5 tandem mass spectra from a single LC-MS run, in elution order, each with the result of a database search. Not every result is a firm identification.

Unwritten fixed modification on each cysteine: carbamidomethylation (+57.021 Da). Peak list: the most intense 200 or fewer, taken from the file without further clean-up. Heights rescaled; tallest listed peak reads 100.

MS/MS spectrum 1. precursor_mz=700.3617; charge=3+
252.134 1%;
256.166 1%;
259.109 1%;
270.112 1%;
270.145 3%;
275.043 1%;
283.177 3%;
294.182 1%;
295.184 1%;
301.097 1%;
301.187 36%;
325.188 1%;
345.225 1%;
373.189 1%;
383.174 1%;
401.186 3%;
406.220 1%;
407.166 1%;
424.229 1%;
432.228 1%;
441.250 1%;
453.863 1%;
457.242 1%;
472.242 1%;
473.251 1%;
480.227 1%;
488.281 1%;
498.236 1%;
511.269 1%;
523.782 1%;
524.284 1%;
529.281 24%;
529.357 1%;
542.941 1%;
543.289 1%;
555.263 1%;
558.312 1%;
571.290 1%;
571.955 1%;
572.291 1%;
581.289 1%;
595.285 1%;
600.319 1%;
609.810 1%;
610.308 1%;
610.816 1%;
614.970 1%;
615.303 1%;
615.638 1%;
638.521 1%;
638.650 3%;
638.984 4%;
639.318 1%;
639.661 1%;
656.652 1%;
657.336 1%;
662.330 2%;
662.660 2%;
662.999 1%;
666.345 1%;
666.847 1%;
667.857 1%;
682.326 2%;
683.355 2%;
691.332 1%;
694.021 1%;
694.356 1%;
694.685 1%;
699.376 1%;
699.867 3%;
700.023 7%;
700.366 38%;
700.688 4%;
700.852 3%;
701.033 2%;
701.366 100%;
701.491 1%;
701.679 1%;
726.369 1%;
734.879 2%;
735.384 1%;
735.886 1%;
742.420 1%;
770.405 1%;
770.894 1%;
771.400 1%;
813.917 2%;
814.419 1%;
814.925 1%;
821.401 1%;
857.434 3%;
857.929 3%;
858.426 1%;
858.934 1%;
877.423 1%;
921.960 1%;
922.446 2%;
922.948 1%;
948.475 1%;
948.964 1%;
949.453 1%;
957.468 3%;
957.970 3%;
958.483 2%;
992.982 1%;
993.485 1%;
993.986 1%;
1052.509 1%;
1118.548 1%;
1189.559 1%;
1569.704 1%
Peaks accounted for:
256.166: b3+
345.225: y3+
472.242: b5+
523.782: y9++
524.284: y9++ iso1
572.291: y10-H2O++
581.289: y10++
609.810: y11++
610.308: y11++ iso1
614.970: y17+++
615.303: y17+++ iso1
615.638: y17+++ iso2
638.650: y18+++
638.984: y18+++ iso1
639.318: y18+++ iso2
657.336: y12-H2O++
662.330: y19+++
662.660: y19+++ iso1
662.999: y19+++ iso2
666.345: y12++
666.847: y12++ iso1
694.021: precursor-H2O+++
694.356: precursor-H2O+++ iso1
694.685: precursor-H2O+++ iso2
700.023: precursor+++
726.369: y13-NH3++
734.879: y13++
735.384: y13++ iso1
735.886: y13++ iso2
770.405: y14++
813.917: y15++
814.419: y15++ iso1
814.925: y15++ iso2
857.434: y16++
857.929: y16++ iso1
858.426: y16++ iso2
858.934: y16++ iso3
877.423: b17++
921.960: y17++
948.475: y18-H2O++
948.964: y18-NH3++
957.468: y18++
957.970: y18++ iso1
992.982: y19++
993.485: y19++ iso1
993.986: y19++ iso2
1052.509: b11+
Call: LAAESSAHIGDLTSERDGLR with an M+1 precursor - 90%
Formula: C86H144N28O33 | Monoisotopic mass: 2097.0451 Da | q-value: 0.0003 | From protein: Adventurous-gliding motility protein Z (aglZ, Q1D823) | Residues: 873-892 | Organism: Myxococcus xanthus | Neutral mass: 2098.063 Da (M+1 peak) | Order not shown by the fragments: L12-D17, G18-R20

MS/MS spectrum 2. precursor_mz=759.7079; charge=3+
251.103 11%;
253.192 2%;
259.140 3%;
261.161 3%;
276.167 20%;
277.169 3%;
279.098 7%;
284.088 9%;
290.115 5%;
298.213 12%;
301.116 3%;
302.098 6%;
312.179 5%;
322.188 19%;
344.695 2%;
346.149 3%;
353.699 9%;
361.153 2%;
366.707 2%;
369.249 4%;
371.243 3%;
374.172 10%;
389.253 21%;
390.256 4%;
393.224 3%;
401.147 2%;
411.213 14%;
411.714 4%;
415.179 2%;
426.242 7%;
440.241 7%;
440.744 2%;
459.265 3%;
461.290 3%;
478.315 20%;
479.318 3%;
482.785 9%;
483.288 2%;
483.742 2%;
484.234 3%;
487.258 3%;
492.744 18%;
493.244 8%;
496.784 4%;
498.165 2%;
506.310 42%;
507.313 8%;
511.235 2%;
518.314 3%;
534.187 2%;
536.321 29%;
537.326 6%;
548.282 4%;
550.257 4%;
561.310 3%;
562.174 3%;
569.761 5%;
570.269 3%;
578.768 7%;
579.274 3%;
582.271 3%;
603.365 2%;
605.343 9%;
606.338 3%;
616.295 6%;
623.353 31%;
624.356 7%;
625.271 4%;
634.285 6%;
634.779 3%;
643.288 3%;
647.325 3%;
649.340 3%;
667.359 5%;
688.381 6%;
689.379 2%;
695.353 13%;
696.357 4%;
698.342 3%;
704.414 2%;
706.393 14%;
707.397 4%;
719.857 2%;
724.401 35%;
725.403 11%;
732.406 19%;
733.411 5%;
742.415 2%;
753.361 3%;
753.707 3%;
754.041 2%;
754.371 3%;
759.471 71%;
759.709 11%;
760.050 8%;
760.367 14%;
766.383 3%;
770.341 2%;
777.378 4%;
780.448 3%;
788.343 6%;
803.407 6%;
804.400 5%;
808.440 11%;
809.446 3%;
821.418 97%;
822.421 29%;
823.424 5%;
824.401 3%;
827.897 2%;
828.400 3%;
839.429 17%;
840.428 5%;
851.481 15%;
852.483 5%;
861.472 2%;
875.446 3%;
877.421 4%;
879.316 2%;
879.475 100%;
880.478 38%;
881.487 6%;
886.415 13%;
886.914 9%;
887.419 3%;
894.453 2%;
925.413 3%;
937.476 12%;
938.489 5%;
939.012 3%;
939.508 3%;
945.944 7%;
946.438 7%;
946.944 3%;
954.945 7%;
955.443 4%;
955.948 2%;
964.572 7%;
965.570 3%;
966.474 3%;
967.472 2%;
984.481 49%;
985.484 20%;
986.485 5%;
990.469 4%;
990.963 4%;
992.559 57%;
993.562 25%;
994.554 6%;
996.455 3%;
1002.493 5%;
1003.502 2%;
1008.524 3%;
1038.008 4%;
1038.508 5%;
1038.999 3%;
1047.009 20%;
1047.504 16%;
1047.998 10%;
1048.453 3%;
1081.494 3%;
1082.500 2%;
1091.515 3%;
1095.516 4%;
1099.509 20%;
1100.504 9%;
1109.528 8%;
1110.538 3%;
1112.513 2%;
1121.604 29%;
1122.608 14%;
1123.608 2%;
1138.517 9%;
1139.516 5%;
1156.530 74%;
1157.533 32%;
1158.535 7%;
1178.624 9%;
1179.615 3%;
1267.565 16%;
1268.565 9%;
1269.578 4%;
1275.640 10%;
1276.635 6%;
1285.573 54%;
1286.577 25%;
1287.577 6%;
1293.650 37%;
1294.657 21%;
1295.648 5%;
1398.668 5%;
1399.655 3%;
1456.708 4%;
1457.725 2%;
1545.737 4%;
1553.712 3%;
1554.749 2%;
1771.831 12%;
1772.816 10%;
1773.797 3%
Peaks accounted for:
251.103: int(DY-CO)
259.140: y2-NH3+
261.161: int(FI)
276.167: y2+
277.169: y2+ iso1
279.098: int(DY)
284.088: int(EGD-H2O)
298.213: b3+
302.098: int(EGD)
312.179: y5++
322.188: int(LAH)
344.695: y6-H2O++
353.699: y6++
366.707: b7++
369.249: b4+
371.243: y3-H2O+
374.172: int(PEF)
389.253: y3+
390.256: y3+ iso1
411.213: y7++
411.714: y7++ iso1
440.241: b8++
440.744: b8++ iso1
478.315: a5+
479.318: a5+ iso1
483.742: y8-H2O++
484.234: y8-NH3++
487.258: int(PEFI)
492.744: y8++
493.244: y8++ iso1
496.784: b9++
506.310: b5+
507.313: b5+ iso1
511.235: int(HPEF)
518.314: y4-H2O+
536.321: y4+
537.326: y4+ iso1
550.257: y9++
561.310: b10++
569.761: y10-H2O++
578.768: y10++
579.274: y10++ iso1
603.365: b6+
605.343: y5-H2O+
623.353: y5+
624.356: y5+ iso1
634.285: y11-H2O++
643.288: y11++
647.325: b12++
688.381: y6-H2O+
689.379: y6-H2O+ iso1
698.342: y18+++
704.414: a7+
706.393: y6+
707.397: y6+ iso1
719.857: b13-H2O++
732.406: b7+
733.411: b7+ iso1
753.707: precursor-H2O+++
754.041: precursor-H2O+++ iso1
754.371: precursor-H2O+++ iso2
759.709: precursor+++
760.050: precursor+++ iso1
803.407: y7-H2O+
821.418: y7+
822.421: y7+ iso1
823.424: y7+ iso2
827.897: b15++
828.400: b15++ iso1
851.481: a8+
852.483: a8+ iso1
861.472: b8-H2O+
879.475: b8+
880.478: b8+ iso1
881.487: b8+ iso2
886.415: y15++
886.914: y15++ iso1
887.419: y15++ iso2
945.944: y16-H2O++
946.438: y16-H2O++ iso1
946.944: y16-H2O++ iso2
954.945: y16++
955.443: y16++ iso1
955.948: y16++ iso2
966.474: y8-H2O+
967.472: y8-H2O+ iso1
984.481: y8+
985.484: y8+ iso1
986.485: y8+ iso2
990.469: y17++
990.963: y17++ iso1
992.559: b9+
993.562: b9+ iso1
1038.008: y18-H2O++
1038.508: y18-H2O++ iso1
1047.009: y18++
1047.504: y18++ iso1
1047.998: y18++ iso2
1081.494: y9-H2O+
1082.500: y9-H2O+ iso1
1099.509: y9+
1100.504: y9+ iso1
1121.604: b10+
1122.608: b10+ iso1
1123.608: b10+ iso2
1138.517: y10-H2O+
1139.516: y10-H2O+ iso1
1156.530: y10+
1157.533: y10+ iso1
1158.535: y10+ iso2
1178.624: b11+
1267.565: y11-H2O+
1268.565: y11-H2O+ iso1
1269.578: y11-H2O+ iso2
1275.640: b12-H2O+
1276.635: b12-H2O+ iso1
1285.573: y11+
1286.577: y11+ iso1
1287.577: y11+ iso2
1293.650: b12+
1294.657: b12+ iso1
1398.668: y12+
1456.708: b13+
1545.737: y13+
1771.831: y15+
Call: AILAHPEFIEGDYDT(-18.01)SFLTR - 50% or AILAHPEFIEGDYD(-18.01)TSFLTR - 35%
Too few site-determining ions to place the modification firmly.
From protein: Propionyl-CoA carboxylase, alpha subunit (pccA, Q1DDA2) | Residues: 425-444 | Organism: Myxococcus xanthus | Neutral mass: 2276.102 Da

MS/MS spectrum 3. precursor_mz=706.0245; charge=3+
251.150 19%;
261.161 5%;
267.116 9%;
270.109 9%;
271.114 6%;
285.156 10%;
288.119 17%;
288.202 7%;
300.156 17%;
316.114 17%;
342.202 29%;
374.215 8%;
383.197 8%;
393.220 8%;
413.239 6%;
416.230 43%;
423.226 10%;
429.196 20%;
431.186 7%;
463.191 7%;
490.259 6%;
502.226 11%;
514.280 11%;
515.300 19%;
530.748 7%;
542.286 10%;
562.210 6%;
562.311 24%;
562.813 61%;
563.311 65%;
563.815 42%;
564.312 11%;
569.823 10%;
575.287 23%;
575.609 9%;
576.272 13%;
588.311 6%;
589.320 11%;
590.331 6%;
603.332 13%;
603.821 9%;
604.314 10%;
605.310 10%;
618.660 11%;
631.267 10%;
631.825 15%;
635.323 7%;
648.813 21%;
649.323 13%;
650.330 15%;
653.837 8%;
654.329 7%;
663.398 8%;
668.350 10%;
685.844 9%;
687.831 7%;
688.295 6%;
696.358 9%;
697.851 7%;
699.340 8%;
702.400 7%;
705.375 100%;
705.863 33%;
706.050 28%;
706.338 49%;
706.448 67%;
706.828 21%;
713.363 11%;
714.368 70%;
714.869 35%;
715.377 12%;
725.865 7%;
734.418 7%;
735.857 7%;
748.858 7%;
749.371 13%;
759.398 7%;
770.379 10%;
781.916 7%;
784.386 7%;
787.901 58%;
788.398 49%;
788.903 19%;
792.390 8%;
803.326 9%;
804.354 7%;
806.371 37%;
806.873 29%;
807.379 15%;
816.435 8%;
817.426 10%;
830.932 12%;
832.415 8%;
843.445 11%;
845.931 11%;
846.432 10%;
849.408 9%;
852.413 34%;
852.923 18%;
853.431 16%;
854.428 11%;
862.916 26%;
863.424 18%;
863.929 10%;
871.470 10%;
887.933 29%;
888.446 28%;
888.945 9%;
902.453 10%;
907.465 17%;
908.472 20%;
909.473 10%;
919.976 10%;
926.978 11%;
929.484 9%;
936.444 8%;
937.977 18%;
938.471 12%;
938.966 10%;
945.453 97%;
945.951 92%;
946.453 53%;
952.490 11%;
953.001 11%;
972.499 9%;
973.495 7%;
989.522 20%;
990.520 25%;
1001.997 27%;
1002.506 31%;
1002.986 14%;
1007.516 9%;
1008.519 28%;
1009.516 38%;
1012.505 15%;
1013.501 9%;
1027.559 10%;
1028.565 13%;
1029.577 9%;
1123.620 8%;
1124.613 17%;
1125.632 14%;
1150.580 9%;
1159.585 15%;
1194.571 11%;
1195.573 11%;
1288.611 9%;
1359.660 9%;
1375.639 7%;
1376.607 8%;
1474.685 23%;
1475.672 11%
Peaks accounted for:
261.161: y2-H2O+
300.156: int(LDA)
316.114: int(DAE)
342.202: b3+
413.239: b4+
416.230: y3+
429.196: int(LDAE)
515.300: y4+
542.286: b5+
650.330: y12++
685.844: y13++
714.368: y14++
714.869: y14++ iso1
787.901: y15++
788.398: y15++ iso1
788.903: y15++ iso2
792.390: b16-H2O++
817.426: b8+
852.413: y16++
887.933: y17++
936.444: y18-H2O++
945.453: y18++
945.951: y18++ iso1
946.453: y18++ iso2
1001.997: y19++
1002.506: y19++ iso1
1012.505: b10-H2O+
1013.501: b10-H2O+ iso1
Call: ILDAEFGAGRPACSGVVHLF - 99%
Formula: C95H146N26O27S | Monoisotopic mass: 2115.0571 Da | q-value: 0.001 | From protein: Polyketide synthase (MXAN_4528, Q1D3S7) | Residues: 1299-1318 | Organism: Myxococcus xanthus | Neutral mass: 2115.052 Da | Order not shown by the fragments: G9-V16, H18-F20

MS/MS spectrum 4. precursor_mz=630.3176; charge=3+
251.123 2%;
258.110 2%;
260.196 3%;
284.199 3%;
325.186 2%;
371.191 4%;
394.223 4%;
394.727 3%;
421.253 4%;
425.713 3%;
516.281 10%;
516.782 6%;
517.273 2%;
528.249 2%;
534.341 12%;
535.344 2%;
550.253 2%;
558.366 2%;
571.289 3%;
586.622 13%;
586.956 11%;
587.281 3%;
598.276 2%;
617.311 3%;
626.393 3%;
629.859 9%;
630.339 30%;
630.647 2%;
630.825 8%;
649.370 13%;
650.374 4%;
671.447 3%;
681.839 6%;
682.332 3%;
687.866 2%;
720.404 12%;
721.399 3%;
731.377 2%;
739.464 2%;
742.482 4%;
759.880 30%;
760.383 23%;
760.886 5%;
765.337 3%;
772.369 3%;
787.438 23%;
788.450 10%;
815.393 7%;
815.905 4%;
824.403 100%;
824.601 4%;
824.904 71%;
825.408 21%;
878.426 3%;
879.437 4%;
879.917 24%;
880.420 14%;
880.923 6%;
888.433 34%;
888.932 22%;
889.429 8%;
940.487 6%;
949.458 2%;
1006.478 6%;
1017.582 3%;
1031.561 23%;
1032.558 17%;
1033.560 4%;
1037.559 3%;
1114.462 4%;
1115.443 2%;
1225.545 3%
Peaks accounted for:
258.110: int(QE)
325.186: y5++
371.191: b3+
421.253: y3+
534.341: y4+
535.344: y4+ iso1
649.370: y5+
650.374: y5+ iso1
681.839: y12++
720.404: y6+
731.377: y13++
759.880: y14++
760.383: y14++ iso1
760.886: y14++ iso2
765.337: b7+
815.393: y15-H2O++
824.403: y15++
824.904: y15++ iso1
825.408: y15++ iso2
878.426: b8+
879.917: y16-NH3++
880.420: y16-NH3++ iso1
880.923: y16-NH3++ iso2
888.433: y16++
888.932: y16++ iso1
889.429: y16++ iso2
940.487: y8+
949.458: b9+
1006.478: b10+
Call: IQEGVESLAGYADIFVR and a sodium ion in place of a proton (+21.982 Da), position not fixed by the fragments - 90%
From protein: Propionyl-CoA carboxylase beta chain (pccB, Q1DDA0) | Residues: 139-155 | Organism: Myxococcus xanthus | Neutral mass: 1887.931 Da

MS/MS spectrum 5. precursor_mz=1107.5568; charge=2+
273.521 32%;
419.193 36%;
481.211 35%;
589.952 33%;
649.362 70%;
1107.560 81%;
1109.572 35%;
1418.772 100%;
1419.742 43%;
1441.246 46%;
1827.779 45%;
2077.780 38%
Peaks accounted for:
419.193: b4+
649.362: y5+
1107.560: precursor++
1109.572: y9+
1418.772: y12+
Call: VDFGVDYPLVMESLPYLEK - 60% or something unlisted - 40%
Neutral mass: 2213.099 Da

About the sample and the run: The sample comes from Myxococcus xanthus DK 1622. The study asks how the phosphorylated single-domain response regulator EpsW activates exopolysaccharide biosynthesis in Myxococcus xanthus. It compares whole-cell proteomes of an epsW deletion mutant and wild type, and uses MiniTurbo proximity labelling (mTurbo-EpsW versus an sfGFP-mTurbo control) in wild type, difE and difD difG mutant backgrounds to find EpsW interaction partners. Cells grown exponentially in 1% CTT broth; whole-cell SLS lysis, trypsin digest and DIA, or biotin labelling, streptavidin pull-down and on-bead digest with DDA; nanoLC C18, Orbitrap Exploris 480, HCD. Sample details: strain: DK1622 background; material: cells. The sample was digested using trypsin. These are HCD spectra acquired on Orbitrap Exploris 480.